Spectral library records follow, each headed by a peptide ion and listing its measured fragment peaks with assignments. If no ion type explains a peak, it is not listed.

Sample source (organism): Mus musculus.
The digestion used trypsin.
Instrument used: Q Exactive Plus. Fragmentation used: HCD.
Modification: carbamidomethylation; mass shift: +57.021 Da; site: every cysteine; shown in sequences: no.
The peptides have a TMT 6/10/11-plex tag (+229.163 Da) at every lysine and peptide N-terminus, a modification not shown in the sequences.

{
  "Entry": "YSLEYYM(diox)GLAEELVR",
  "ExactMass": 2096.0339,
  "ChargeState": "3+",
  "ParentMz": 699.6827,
  "peak_mz": [102.0550,136.0753,143.1174,158.0919,171.1121,173.0914,175.1183,185.1642,193.0635,201.0862,213.1588,215.1383,221.0582,230.1693,242.1488,243.1329,257.1597,259.0915,274.1862,299.1048,299.1377,327.0997,327.1314,330.1281,334.1416,365.2374,370.2433,384.1208,387.2699,393.2318,443.2114,452.2686,462.2542,480.2638,490.1617,516.3121,565.3524,575.3373,593.3474,627.3431,645.3539,694.3943,716.3906,722.3893,829.4740,857.4571,885.4517,886.4934,1020.5194,1048.5142,1049.5227,1211.5435,1268.5667],
  "abundance": [3,100,5,3,2,3,20,2,3,7,2,2,7,9,2,2,4,3,5,4,5,6,2,5,2,2,2,5,7,7,2,2,1,11,1,10,4,2,12,1,11,7,23,46,3,5,23,10,2,5,13,3,5],
  "label": ["imm. E","imm. Y","int GL-CO","y1-NH3","int GL","int AE-CO","y1","int LV-CO","int M(diox)G-CO","int AE","int LV","int LE-CO","int M(diox)G","tag ion","int GLA","int LE","y2-NH3","int EE","y2","int YM(diox)-CO","int YY-CO","int YM(diox)","int YY","int AEE","int M(diox)GL","a1","y3-NH3","int YM(diox)G","y3","b1","int LAEE","a2","b2-H2O","b2","int YYM(diox)","y4","a3","b3-H2O","b3","y5-H2O","y5","a4","y6","b4","y7","a5","b5","y8","a6","b6","y9","b7","b8"]
}
Match probability: 0.90